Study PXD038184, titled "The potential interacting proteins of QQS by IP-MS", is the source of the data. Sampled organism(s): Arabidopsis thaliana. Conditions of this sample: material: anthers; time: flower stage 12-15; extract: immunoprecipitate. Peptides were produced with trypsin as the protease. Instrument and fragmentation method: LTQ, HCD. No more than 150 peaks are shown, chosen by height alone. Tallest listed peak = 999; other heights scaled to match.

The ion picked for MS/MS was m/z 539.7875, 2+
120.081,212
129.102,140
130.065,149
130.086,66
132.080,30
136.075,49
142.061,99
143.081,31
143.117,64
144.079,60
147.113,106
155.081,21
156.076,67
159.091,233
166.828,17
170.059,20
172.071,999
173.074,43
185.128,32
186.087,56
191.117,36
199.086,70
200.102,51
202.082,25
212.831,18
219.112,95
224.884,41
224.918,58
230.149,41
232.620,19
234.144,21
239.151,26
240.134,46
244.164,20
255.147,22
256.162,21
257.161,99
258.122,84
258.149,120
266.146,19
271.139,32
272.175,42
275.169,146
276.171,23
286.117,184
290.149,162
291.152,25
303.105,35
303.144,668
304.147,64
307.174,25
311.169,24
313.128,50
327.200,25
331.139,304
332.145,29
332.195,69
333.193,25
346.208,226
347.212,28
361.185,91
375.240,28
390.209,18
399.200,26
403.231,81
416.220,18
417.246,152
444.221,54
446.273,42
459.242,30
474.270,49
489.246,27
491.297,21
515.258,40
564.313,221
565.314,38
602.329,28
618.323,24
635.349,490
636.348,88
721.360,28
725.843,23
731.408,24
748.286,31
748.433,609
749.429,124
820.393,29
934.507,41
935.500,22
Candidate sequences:
1. (+57.02)-SWLAFAAQK (fairly high)
Mods: carbamidomethylation on the N-terminus
Precursor mass error: -0.3 ppm
Intensity explained: 61%
Neutral mass: 1077.560 Da
Stretches of unproven order: none
Peak assignments:
immonium F: 120.081
y1-H2O: 129.102
y1-NH3: 130.086
internal AA: 143.081
y1: 147.113
immonium W: 159.091
internal LA: 185.128
internal AF-CO: 191.117
internal AQ: 200.102
internal AF: 219.112
y2-H2O: 257.161
internal AAQ: 271.139
y2: 275.169
y2 isotope: 276.171
internal AFA: 290.149
internal AFA isotope: 291.152
a2: 303.144
a2 isotope: 304.147
b2-H2O: 313.128
b2: 331.139
b2 isotope: 332.145
internal LAF: 332.195
y3: 346.208
y3 isotope: 347.212
internal AFAA: 361.185
internal LAFA: 403.231
y4: 417.246
b3: 444.221
y8-NH3 2+: 459.242
b4: 515.258
y5: 564.313
y5 isotope: 565.314
y6-NH3: 618.323
y6: 635.349
y6 isotope: 636.348
y7-NH3: 731.408
y7: 748.433
y8: 934.507